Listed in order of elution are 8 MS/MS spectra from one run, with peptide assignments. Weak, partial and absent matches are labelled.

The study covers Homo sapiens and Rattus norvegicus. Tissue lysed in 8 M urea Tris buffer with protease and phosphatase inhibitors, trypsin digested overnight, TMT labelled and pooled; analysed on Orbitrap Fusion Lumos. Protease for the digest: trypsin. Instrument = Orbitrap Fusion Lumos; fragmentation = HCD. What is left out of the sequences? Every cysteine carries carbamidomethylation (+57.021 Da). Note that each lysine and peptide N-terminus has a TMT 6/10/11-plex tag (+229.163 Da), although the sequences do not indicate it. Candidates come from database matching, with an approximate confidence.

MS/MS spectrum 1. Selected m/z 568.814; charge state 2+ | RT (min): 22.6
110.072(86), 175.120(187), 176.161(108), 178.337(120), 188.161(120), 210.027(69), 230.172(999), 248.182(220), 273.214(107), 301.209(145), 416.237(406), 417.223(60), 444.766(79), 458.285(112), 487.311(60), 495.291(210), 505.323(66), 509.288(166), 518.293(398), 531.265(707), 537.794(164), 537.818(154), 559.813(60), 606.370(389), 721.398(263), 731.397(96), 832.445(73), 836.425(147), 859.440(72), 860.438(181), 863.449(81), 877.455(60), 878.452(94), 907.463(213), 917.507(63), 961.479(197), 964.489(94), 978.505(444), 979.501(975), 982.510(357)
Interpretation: unassigned
Precursor neutral mass: 1135.613 Da

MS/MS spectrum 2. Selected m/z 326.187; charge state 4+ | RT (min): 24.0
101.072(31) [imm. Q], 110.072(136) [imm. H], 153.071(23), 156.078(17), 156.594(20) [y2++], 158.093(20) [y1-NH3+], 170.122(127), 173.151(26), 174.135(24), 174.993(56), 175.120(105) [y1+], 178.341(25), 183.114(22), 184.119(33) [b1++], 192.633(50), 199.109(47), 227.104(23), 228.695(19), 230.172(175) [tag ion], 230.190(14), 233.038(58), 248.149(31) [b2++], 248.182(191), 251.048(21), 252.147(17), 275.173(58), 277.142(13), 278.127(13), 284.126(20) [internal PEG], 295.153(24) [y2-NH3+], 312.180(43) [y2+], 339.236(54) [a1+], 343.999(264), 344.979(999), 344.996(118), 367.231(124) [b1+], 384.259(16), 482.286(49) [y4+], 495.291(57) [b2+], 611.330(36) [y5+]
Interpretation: HQVPEGLHR (0.99)
Molecular formula: C54[13C]4H93N18[15N]O15 | Intensity explained: 30% | Precursor neutral mass: 1300.719 Da

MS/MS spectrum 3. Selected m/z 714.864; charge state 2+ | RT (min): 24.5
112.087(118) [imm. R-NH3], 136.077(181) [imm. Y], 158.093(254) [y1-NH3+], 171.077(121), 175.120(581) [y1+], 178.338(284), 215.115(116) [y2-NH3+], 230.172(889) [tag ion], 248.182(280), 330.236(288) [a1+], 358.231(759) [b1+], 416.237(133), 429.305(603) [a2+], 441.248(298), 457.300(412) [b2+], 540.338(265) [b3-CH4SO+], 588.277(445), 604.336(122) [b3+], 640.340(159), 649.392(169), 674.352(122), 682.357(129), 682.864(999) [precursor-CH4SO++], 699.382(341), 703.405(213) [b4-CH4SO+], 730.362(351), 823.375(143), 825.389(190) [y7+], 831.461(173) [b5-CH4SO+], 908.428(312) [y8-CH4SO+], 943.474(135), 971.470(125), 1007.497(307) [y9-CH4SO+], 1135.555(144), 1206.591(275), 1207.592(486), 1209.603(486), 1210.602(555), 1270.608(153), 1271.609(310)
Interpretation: QVM[Oxidation]YQQSSGR (0.90)
Molecular formula: C56[13C]4H98N17[15N]O20S | Intensity explained: 55% | Precursor neutral mass: 1427.713 Da

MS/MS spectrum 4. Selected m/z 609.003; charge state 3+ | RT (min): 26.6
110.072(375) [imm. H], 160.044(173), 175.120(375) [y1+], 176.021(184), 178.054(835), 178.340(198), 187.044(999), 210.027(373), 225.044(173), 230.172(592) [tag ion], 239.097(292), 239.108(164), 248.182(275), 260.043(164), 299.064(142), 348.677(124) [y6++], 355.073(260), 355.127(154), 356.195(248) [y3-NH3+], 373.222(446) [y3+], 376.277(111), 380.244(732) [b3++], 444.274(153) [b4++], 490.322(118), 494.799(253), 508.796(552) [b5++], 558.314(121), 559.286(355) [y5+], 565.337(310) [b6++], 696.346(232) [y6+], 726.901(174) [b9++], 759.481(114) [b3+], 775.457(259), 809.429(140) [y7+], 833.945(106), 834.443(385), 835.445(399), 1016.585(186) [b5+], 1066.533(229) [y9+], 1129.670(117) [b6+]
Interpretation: KGDQELHGEPTR (0.99)
Molecular formula: C72[13C]8H131N21[15N]2O25 | Intensity explained: 47% | Precursor neutral mass: 1823.987 Da

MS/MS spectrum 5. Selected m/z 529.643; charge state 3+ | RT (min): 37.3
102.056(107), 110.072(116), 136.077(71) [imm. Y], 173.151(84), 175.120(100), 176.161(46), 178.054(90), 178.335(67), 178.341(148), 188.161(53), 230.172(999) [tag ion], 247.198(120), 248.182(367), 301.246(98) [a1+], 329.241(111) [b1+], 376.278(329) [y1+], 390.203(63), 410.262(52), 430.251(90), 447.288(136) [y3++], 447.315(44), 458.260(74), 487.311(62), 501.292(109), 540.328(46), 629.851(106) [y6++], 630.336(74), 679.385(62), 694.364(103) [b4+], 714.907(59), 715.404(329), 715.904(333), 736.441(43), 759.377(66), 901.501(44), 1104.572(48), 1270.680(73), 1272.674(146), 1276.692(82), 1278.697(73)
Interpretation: VYSDCKK (0.40)
Precursor neutral mass: 1585.907 Da

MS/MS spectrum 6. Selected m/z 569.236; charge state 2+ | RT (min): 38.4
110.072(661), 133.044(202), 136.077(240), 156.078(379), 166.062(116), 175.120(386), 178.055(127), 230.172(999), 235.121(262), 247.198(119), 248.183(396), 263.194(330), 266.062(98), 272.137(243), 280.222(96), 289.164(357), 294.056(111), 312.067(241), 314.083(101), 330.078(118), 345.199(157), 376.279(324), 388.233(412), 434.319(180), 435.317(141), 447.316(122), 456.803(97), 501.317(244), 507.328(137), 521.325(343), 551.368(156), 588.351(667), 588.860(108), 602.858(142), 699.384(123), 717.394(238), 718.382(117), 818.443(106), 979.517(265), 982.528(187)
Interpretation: not identified
Precursor neutral mass: 1136.457 Da

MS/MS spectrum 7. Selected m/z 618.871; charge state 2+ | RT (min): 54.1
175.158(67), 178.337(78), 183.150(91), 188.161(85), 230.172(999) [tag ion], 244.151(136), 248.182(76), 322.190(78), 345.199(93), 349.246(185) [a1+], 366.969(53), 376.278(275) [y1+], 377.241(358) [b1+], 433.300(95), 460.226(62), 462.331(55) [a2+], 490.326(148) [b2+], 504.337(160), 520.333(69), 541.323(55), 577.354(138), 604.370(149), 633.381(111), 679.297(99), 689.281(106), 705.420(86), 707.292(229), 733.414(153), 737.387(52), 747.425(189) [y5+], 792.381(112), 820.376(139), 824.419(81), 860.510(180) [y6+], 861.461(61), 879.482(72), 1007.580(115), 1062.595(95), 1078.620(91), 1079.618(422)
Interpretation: FIAANDK (0.30)
Precursor neutral mass: 1235.727 Da

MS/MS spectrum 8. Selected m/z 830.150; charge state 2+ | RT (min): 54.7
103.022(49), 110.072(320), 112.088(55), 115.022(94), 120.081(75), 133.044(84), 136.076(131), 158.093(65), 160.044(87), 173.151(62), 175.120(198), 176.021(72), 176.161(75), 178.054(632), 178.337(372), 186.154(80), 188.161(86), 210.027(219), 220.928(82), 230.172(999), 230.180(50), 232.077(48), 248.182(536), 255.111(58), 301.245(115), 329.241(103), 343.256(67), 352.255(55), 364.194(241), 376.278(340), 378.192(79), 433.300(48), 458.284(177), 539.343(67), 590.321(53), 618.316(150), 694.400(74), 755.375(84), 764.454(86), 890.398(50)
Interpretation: no reliable match
Precursor neutral mass: 1658.285 Da